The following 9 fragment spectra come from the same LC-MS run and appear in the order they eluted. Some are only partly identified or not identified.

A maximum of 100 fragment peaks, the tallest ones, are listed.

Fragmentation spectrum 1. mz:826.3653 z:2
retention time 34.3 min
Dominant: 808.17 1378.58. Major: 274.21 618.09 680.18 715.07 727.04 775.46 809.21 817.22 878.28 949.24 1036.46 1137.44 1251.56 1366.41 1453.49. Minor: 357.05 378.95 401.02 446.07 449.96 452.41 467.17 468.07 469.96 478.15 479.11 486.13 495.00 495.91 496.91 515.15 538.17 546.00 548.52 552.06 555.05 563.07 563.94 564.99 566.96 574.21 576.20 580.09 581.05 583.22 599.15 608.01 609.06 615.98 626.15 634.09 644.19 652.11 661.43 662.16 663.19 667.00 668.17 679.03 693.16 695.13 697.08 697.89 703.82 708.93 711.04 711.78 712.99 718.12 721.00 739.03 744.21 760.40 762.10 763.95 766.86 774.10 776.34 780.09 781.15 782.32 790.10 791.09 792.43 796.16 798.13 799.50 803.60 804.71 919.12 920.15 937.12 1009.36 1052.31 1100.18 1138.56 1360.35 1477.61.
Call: TPSN(deam)NTSAYYYDVR
ID confidence: highly likely
Other contenders: TPSNN(deam)TSAYYYDVR - less likely
These differ only in where the modification sits.
Modifications: deamidation on N4
Calculated mass: 1650.7162 Da
Precursor error: -0.1 ppm
Cleavages seen: 12 of 13
Assigned peaks, assuming the first: y2 (274.21), y4 (552.06), y5 (715.07), y6 (878.28), y7 (949.24), y8 (1036.46), y9 (1137.44), y10 (1251.56), y10^2 (626.15), y11 (1366.41), y12 (1453.49), y13^2 (775.46), b4 (401.02), b5 (515.15), b6 (615.98), b8 (774.10), b9 (937.12), b10 (1100.18), b12 (1378.58), b13 (1477.61), b6-NH3 (599.15), b9-H2O (919.12), b12-H2O (1360.35), parent-H2O^2 (817.22), y9 isotope (1138.56)

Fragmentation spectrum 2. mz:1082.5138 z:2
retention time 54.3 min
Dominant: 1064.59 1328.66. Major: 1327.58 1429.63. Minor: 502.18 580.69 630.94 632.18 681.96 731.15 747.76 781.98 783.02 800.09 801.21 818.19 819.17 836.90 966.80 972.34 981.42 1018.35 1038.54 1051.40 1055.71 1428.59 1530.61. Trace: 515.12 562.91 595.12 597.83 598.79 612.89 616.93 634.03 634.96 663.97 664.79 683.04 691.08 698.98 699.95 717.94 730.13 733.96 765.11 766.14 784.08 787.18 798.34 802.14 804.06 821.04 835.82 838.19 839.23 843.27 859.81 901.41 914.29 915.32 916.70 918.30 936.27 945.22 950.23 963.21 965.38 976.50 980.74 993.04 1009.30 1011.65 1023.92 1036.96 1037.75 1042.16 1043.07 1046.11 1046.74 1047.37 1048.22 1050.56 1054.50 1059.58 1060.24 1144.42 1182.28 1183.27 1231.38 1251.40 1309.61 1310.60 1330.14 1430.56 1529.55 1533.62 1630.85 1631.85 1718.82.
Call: SDENSTTTPSTQ(deam)ALVEFAHK
ID confidence: more likely than not
Other contenders: SDENSTTTPSTQALVEFAHK via the M+1 peak - less likely
The 1 Da shift has two readings: isotope or deamidation.
Assigned peaks, assuming the first: y4 (502.18), y5 (630.94), y7 (843.27), y8 (914.29), y10 (1144.42), y12 (1328.66), y13 (1429.63), y14 (1530.61), y15 (1631.85), y16 (1718.82), y18^2 (981.42), b6 (634.03), b15 (1533.62), y12-H2O (1310.60), y18-H2O^2 (972.34), b5-H2O (515.12), b8-H2O (818.19), b8-NH3 (819.17), b9-H2O (915.32), y13 isotope (1430.56)

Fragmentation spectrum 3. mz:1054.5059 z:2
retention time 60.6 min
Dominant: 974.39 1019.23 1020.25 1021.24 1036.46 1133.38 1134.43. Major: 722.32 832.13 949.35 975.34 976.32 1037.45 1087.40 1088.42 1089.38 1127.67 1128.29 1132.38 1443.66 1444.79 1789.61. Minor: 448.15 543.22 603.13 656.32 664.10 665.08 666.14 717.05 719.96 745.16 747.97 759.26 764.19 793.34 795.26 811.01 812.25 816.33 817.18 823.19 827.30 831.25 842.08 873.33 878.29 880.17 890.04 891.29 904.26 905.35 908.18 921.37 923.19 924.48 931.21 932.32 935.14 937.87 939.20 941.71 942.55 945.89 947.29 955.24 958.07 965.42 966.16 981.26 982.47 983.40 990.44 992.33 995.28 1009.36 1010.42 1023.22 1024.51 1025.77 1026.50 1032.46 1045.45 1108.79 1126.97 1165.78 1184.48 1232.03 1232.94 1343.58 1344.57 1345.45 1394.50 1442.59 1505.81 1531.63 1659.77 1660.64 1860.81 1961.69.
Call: RGMEELTSDIPNVSEEATK via the M+2 peak
ID confidence: highly likely
Other contenders: RGMEELTSDIPN(deam)VSEEATK via the M+1 peak - less likely
The 1 Da shift has two readings: isotope or deamidation.
Modifications: none
Calculated mass: 2104.9947 Da
Cleavages seen: 8 of 18
Assigned peaks, assuming the first: y4 (448.15), y6 (664.10), y9 (974.39), y10 (1087.40), b5 (603.13), b7 (817.18), b8 (904.26), b9 (1019.23), b10 (1132.38), b12 (1343.58), b13 (1442.59), y7-H2O (745.16), y11-H2O (1184.48), b8 isotope (905.35), y9 isotope (975.34), b9 isotope (1020.25)

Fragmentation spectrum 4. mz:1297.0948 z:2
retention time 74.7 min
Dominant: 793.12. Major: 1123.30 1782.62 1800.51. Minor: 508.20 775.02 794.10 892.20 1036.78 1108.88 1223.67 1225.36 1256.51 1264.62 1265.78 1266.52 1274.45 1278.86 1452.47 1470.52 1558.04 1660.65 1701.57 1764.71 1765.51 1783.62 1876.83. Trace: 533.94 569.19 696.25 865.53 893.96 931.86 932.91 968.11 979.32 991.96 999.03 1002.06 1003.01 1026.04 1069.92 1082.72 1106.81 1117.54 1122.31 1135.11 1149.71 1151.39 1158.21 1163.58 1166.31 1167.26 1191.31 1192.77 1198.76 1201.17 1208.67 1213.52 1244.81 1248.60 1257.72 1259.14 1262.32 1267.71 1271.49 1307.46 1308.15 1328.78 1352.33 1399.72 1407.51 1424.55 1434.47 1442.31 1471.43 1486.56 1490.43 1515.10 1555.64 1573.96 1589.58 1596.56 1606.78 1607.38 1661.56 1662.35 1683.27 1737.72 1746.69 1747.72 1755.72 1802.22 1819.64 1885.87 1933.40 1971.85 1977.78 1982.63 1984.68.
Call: EM(ox)VANATGC(nem)SSIYSGSVPSTPYTK via the M+2 peak
ID confidence: about even
Other contenders: EM(ox)VAN(deam)ATGC(nem)SSIYSGSVPSTPYTK via the M+1 peak - less likely
The 1 Da shift has two readings: isotope or deamidation.
Assigned peaks, assuming the first: y4 (508.20), y6 (696.25), y7 (793.12), y8 (892.20), y9 (979.32), y11 (1123.30), y14 (1486.56), b19 (1982.63), y7-H2O (775.02), y7 isotope (794.10)

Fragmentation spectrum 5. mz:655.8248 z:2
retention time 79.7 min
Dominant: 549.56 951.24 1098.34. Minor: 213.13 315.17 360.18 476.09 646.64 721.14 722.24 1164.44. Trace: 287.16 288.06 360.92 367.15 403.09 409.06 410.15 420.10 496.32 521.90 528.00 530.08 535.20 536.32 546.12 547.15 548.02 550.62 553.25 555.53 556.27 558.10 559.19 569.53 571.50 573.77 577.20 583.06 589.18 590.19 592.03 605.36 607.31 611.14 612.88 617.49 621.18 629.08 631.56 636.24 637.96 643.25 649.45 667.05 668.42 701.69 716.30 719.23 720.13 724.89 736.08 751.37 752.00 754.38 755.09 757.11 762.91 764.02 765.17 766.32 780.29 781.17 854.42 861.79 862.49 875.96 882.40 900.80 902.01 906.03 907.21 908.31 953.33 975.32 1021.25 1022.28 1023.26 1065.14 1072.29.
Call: IVFPWGDEYGK
ID confidence: almost certain
Other contenders: -
Modifications: none
Calculated mass: 1309.6343 Da
Precursor error: +0.6 ppm
Cleavages seen: 4 of 10
Assigned peaks: y8 (951.24), y8^2 (476.09), y9 (1098.34), y9^2 (549.56), b2 (213.13), b3 (360.18), b5 (643.25), b10 (1164.44)

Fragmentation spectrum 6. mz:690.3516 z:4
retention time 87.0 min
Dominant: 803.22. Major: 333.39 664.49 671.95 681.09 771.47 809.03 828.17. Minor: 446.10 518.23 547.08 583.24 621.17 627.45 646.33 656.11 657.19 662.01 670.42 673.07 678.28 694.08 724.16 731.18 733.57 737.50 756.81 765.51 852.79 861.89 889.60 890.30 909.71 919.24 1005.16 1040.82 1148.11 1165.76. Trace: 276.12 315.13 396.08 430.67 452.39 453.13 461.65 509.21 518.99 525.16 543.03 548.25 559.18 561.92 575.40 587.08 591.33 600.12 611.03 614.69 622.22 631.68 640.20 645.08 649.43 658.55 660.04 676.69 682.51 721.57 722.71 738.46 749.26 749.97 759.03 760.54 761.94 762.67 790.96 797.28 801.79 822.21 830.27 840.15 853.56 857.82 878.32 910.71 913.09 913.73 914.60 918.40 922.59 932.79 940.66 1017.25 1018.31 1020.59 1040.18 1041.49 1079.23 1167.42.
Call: IHESLGATIIYVTHDQTEAMTLGTR via the M+1 peak
ID confidence: almost certain
Other contenders: -
Modifications: none
Calculated mass: 2756.3803 Da
Cleavages seen: 7 of 24
Assigned peaks: y2 (276.12), y4 (446.10), y5 (547.08), y6 (678.28), y7 (749.26), y8 (878.32), b16^2 (890.30), b17^3 (627.45), b18^3 (670.42), b19^2 (1040.82), b19^3 (694.08), b23^3 (828.17), y15-H2O^2 (852.79), b22-H2O^3 (803.22), b21^3 or y14-H2O^2 (771.47), b22^3 or b8 (809.03), y15^2 or b24^3 (861.89), y5 isotope (548.25)

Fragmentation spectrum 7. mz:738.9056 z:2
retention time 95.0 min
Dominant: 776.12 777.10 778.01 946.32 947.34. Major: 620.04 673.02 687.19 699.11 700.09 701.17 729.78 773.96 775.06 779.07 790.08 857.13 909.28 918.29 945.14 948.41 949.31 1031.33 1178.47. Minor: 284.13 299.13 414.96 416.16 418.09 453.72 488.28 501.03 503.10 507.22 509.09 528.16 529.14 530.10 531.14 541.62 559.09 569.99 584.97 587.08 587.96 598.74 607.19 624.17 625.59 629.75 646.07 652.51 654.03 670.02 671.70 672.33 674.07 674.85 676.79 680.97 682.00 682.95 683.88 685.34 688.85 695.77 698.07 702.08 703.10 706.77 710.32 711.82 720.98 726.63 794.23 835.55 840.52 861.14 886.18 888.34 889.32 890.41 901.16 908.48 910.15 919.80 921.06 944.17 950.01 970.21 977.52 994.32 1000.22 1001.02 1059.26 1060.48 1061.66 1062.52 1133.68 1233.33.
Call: ANLFLQGIIDTSGK
ID confidence: almost certain
Other contenders: -
Modifications: none
Calculated mass: 1475.7984 Da
Precursor error: -1.2 ppm
Cleavages seen: 5 of 13
Assigned peaks: y6 (620.04), y8 (790.08), y9 (918.29), y10 (1031.33), y11 (1178.47), b3 (299.13), b5 (559.09), b6 (687.19), y9-NH3 (901.16), a4 (418.09), a5 (531.14), parent-H2O^2 (729.78)

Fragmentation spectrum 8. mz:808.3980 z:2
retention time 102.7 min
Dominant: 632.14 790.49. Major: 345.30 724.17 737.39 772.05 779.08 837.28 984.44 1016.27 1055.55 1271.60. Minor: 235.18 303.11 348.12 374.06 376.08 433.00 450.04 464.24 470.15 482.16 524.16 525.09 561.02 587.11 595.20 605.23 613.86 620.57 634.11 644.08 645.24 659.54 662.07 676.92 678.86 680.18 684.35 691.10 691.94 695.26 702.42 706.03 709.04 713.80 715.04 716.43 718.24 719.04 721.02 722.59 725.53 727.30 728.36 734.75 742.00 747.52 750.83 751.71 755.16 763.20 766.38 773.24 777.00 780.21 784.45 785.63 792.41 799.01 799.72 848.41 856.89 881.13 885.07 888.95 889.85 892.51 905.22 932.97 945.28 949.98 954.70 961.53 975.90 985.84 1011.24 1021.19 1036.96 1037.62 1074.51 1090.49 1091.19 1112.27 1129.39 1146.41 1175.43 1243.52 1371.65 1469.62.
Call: C(nem)FGQAFLELHPTK
ID confidence: almost certain
Other contenders: -
Modifications: N-ethylmaleimide on C1
Calculated mass: 1614.7864 Da
Precursor error: -3.1 ppm
Cleavages seen: 10 of 12
Assigned peaks: y3 (345.30), y4 (482.16), y5 (595.20), y6 (724.17), y7 (837.28), y8 (984.44), y9 (1055.55), b2 (376.08), b3 (433.00), b4 (561.02), b5 (632.14), b6 (779.08), b8 (1021.19), b10 (1271.60), b12 (1469.62), a2 (348.12), a10 (1243.52), b6 isotope (780.21)

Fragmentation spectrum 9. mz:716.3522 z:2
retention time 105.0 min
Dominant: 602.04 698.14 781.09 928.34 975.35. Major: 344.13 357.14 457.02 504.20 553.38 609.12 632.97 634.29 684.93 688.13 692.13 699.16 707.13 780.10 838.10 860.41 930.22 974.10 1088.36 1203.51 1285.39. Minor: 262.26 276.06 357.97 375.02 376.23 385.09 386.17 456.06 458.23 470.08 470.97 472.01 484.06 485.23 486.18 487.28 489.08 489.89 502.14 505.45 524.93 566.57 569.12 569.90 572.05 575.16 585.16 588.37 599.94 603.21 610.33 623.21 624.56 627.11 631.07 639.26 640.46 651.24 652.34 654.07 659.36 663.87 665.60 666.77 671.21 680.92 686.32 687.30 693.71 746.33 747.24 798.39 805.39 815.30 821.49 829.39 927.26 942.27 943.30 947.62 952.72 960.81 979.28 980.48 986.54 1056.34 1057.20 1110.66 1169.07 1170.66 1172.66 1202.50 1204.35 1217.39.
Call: EVFQFFEEISR via the M+1 peak
ID confidence: almost certain
Other contenders: -
Modifications: none
Calculated mass: 1429.6878 Da
Cleavages seen: 4 of 10
Assigned peaks: y3 (375.02), y5 (632.97), y6 (780.10), y9 (1202.50), y9^2 (602.04), b8 (1056.34), y4 or b4 (504.20), b5 or y10^2 (651.24), y7 or b7 (927.26)

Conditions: The enzyme used for digestion was trypsin. Which instrument and fragmentation? Orbitrap Fusion Lumos and CID. Low-resolution MS/MS; allow 0.5 m/z on fragment masses.